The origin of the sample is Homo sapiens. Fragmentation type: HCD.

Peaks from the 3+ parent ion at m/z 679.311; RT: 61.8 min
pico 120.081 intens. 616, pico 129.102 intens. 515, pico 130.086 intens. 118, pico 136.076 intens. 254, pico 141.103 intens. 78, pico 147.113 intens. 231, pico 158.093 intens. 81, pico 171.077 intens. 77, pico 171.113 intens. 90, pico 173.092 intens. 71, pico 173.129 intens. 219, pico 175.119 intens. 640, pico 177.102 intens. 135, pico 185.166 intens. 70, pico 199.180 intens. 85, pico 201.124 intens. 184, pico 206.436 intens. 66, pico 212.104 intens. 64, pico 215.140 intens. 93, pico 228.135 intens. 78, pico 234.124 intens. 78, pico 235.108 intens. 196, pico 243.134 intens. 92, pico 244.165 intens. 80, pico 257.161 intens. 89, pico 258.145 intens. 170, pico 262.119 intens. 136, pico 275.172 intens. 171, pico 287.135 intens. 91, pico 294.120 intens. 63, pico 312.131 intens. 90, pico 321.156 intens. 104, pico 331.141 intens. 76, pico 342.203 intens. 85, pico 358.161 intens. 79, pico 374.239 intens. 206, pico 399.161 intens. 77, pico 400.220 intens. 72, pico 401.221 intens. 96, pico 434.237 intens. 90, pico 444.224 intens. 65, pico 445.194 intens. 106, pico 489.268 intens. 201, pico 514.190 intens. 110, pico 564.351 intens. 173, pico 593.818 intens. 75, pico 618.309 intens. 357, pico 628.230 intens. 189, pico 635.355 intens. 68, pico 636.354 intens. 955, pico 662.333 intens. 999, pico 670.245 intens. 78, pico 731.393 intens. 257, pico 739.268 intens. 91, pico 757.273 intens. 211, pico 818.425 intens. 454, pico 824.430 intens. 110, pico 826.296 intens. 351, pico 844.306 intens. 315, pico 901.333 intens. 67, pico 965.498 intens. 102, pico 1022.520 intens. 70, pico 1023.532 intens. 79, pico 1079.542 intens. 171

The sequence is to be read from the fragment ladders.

A neutral mass of 2034.911 Da follows from the precursor at m/z 679.311 with charge 3+.

y series, C-terminal residue first, counted from water plus a proton (19.018):
y1 147.113: +128.095 = K
y2 275.172: +128.059 = Q
y3 374.239: +99.067 = V
y4 489.268: +115.029 = D
y5 618.309: +129.041 = E
y6 731.393: +113.084 = L/I
y7 818.425: +87.032 = S
y8 965.498: +147.073 = F
y9 1022.520: +57.022 = G
y10 1079.542: +57.022 = G
From the last y ion to the intact peptide (MH+): 956.38 = an open gap

b series, reading in from the N-terminus, initial value a proton (1.007):
b(n) 312.131: +311.124 = an open gap
b(n) 399.161: +87.030 = S
b(n) 514.190: +115.029 = D
b(n) 628.230: +114.040 = N
b(n) 757.273: +129.043 = E
b(n) 844.306: +87.033 = S

Across the two ladders, b 844.306 to the complement of y 1079.542: 113.08 = L/I

Sequence with mass gaps: <311.124>SDNESLGGFSLEDVQK. L is written for L/I.

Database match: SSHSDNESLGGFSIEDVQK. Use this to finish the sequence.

311.124: SSH, 311.123 by calculation
The peptide's calculated mass is 2034.913 Da.

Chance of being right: 0.99
Peak identities: {"120.081": "imm(F)", "129.102": "y1-H2O", "130.086": "y1-NH3", "147.113": "y1", "228.135": "internal LGG", "257.161": "y2-H2O", "258.145": "y2-NH3", "262.119": "internal GGF", "275.172": "y2", "294.120": "b3-H2O", "312.131": "b3", "358.161": "internal IED", "374.239": "y3", "399.161": "b4", "445.194": "internal SIED", "489.268": "y4", "514.190": "b5", "618.309": "y5", "628.230": "b6", "731.393": "y6", "739.268": "b7-H2O", "757.273": "b7", "818.425": "y7", "826.296": "b8-H2O", "844.306": "b8", "965.498": "y8", "1022.520": "y9", "1023.532": "y9 isotope", "1079.542": "y10"}